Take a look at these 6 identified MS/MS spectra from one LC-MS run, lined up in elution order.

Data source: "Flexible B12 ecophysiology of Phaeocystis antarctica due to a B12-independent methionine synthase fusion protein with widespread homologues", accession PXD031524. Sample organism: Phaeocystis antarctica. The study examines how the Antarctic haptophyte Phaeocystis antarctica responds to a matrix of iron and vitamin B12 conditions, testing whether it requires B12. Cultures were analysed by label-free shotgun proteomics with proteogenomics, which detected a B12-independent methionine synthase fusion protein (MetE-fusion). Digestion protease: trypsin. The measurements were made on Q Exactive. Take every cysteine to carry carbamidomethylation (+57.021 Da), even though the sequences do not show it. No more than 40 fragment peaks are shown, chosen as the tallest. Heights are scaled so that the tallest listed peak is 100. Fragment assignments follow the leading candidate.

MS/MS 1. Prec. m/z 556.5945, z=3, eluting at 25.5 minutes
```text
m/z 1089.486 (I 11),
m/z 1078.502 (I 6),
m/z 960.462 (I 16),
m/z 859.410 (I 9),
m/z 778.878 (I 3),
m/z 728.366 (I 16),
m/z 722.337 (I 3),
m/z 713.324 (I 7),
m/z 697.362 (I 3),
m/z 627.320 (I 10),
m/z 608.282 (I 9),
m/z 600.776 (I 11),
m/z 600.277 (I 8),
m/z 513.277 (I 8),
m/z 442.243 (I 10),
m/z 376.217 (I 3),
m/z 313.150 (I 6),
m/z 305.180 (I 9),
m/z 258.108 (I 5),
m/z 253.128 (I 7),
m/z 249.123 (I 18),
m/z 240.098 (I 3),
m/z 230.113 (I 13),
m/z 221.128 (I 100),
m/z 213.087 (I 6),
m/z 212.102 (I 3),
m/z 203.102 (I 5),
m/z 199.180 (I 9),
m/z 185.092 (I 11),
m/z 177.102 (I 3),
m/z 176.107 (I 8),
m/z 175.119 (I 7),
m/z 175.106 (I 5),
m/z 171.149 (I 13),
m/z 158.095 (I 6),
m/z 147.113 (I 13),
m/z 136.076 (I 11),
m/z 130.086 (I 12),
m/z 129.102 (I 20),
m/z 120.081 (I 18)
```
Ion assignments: 147.113: y1 +K, 305.180: y3 +SA, 442.243: y4 +H, 513.277: y5 +A, 627.320: y6 +N, 728.366: y7 +T, 859.410: y8 +M, 960.462: y9 +T, 1089.486: y10 +E, 249.123: b2 +TF, 129.102: y1-H2O, 130.086: y1-NH3, 600.277: y11-H2O^2, 600.776: y11-NH3^2, 221.128: a2, 175.106: int. TT-CO, 185.092: int. TT-H2O, 203.102: int. TT, 212.102: int. TQ-H2O, 230.113: int. TQ, 240.098: int. QE-H2O, 258.108: int. QE, 120.081: imm(F)
First choice: TFTTQETMTNAHSAK - confident

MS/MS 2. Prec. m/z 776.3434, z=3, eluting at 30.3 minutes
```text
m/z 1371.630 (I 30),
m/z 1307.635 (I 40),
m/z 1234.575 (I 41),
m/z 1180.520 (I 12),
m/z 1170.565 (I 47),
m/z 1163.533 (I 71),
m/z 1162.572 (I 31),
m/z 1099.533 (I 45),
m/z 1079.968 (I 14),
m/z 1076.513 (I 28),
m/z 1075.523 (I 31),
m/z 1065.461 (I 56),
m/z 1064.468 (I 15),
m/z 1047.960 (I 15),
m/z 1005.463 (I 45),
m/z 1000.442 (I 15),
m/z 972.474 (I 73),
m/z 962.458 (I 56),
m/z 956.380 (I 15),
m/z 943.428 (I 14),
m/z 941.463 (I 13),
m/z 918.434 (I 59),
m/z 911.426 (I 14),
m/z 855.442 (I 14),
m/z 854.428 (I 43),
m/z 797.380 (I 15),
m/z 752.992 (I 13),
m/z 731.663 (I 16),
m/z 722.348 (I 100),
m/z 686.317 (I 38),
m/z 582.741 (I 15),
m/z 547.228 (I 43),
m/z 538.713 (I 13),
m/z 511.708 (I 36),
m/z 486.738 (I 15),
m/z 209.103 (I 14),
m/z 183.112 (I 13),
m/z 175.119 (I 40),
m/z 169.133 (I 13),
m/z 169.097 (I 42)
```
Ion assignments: 175.119: y1 +R, 918.434: y8, 1005.463: y9 +S, 1076.513: y10 +A, 1163.533: y11 +S, 1234.575: y12 +A, 1371.630: y13 +H, 686.317: y13^2, 1079.968: y21^2, 169.097: b2 +AP, 956.380: b10, 547.228: b11^2 +H, 582.741: b12^2 +A, 941.463: y9-CH4SO, 1099.533: y11-CH4SO, 1307.635: y13-CH4SO, 1047.960: y21-CH4SO^2, 538.713: b11-NH3^2
First choice: APCNGGDNAVHASASPLEGM(+15.99)AER - fairly confident

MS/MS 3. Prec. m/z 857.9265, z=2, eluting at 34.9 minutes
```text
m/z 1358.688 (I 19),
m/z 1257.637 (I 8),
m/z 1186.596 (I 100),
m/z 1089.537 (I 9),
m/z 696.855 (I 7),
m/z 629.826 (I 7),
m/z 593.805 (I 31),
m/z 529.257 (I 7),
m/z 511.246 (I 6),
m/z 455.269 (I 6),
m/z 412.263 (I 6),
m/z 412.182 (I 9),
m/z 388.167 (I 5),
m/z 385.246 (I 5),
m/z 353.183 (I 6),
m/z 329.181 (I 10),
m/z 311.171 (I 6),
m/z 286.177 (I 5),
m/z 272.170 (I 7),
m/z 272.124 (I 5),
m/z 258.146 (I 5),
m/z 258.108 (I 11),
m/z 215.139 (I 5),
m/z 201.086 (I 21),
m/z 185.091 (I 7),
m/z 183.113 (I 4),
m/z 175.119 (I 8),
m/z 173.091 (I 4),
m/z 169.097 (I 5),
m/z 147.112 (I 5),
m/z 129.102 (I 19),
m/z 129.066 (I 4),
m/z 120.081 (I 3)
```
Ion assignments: 147.112: y1 +K, 1089.537: y10, 1186.596: y11 +P, 593.805: y11^2, 1257.637: y12 +A, 1358.688: y13 +T, 201.086: b2 +AE, 258.108: b3 +G, 529.257: b6 +VTA, 129.102: y1-H2O, 511.246: b6-H2O, 173.091: a2, 169.097: int. AP, 215.139: int. LT, 258.146: int. GVT, 311.171: int. QSL-H2O, 329.181: int. QSL
First choice: AEGVTAPPADETQSLTK - fairly confident

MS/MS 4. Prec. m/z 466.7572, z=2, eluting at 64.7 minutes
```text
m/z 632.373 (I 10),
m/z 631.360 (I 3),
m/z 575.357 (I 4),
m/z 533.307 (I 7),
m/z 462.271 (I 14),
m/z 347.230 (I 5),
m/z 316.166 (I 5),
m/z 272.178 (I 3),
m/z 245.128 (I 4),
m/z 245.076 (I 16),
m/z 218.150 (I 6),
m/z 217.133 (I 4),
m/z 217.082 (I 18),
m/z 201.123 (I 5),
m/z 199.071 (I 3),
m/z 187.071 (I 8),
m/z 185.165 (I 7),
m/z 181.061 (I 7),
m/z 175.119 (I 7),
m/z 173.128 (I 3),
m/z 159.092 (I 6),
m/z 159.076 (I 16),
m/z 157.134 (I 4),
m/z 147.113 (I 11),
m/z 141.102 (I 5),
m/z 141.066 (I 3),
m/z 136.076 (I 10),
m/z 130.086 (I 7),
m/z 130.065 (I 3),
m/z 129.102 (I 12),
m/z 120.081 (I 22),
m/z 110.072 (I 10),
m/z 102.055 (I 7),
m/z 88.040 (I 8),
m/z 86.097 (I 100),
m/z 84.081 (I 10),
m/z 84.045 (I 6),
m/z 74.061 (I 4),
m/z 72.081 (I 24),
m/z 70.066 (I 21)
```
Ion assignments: 147.113: y1 +K, 218.150: y2 +A, 462.271: y4 +PF, 575.357: y5 +L, 245.076: b2 +DE, 129.102: y1-H2O, 130.086: y1-NH3, 201.123: y2-NH3, 88.040: a1, 217.082: a2, 217.133: int. PF-CO, 245.128: int. PF, 316.166: int. PFA, 70.066: imm(P), 84.045: imm(E-H2O), 84.081: imm(K-NH3), 86.097: imm(L/I), 102.055: imm(E), 120.081: imm(F)
First choice: DELLPFAK - confident

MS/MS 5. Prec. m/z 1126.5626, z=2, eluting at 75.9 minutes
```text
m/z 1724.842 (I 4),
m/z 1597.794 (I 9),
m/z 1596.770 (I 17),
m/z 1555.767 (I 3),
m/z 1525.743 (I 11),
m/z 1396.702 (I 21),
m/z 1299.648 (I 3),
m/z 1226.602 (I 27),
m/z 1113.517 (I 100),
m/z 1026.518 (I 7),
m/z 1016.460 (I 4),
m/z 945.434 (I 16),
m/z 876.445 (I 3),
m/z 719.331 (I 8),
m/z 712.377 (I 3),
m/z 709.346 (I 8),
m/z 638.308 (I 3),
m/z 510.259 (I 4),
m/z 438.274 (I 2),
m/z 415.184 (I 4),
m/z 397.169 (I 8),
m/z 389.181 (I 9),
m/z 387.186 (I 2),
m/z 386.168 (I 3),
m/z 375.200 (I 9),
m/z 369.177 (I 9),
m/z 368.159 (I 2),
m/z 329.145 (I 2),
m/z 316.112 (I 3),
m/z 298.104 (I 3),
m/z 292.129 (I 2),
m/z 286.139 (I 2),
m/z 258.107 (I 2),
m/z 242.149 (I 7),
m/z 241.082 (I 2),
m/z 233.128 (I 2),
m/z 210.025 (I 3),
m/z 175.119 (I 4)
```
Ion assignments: 175.119: y1 +R, 375.200: y3 +EA, 719.331: y7, 945.434: y9 +PE, 1016.460: y10 +A, 1113.517: y11 +P, 1226.602: y12 +L, 1396.702: y14 +GL, 1525.743: y15 +E, 1596.770: y16 +A, 1724.842: y17 +Q, 316.112: b3 +EEG, 415.184: b4 +V, 1026.518: b10, 241.082: b2-H2O, 298.104: b3-H2O, 397.169: b4-H2O, 510.259: b5-H2O, 638.308: b6-H2O, 709.346: b7-H2O, 387.186: a4, 242.149: int. LQ, 258.107: int. AEG, 286.139: int. EGV, 329.145: int. QAE, 386.168: int. QAEG
First choice: EEGVLQAEGLLPAPEGATDEAR - fairly confident

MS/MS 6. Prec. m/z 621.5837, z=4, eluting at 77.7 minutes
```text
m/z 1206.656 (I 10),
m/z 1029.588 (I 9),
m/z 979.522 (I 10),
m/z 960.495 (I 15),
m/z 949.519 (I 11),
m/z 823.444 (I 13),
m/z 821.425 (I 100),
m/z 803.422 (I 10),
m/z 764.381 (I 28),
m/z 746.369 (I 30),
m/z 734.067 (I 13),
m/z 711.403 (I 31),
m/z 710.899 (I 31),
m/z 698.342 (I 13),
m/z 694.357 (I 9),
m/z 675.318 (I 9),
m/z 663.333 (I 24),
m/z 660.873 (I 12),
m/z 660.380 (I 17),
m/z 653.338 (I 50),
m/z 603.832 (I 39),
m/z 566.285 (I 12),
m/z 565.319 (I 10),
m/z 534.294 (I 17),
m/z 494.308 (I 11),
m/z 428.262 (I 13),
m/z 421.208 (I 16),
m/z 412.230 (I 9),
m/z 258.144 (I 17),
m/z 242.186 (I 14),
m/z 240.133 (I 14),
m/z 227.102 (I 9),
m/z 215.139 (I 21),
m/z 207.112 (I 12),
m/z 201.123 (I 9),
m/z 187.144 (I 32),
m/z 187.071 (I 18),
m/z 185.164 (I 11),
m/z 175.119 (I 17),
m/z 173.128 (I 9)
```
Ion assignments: 412.230: y3 +HQK, 653.338: y6 +PGS, 821.425: y8 +PA, 949.519: y9 +K, 1206.656: y12 +GSL, 603.832: y12^2, 660.380: y13^2 +L, 710.899: y14^2 +T, 734.067: y21^3, 187.071: b2 +DA, 258.144: y2-NH3, 803.422: y8-H2O, 823.444: b16-NH3^2, 173.128: int. SL-CO, 187.144: int. TI-CO, 201.123: int. SL, 215.139: int. TI, 227.102: int. PE, 242.186: int. LK, 421.208: int. PPPE, 534.294: int. PPPEL, 566.285: int. PPELE, 663.333: int. PPPELE, 711.403: y14^2 M+1
First choice: DAPPPELETITLGSLKPAPGSHQK - fairly confident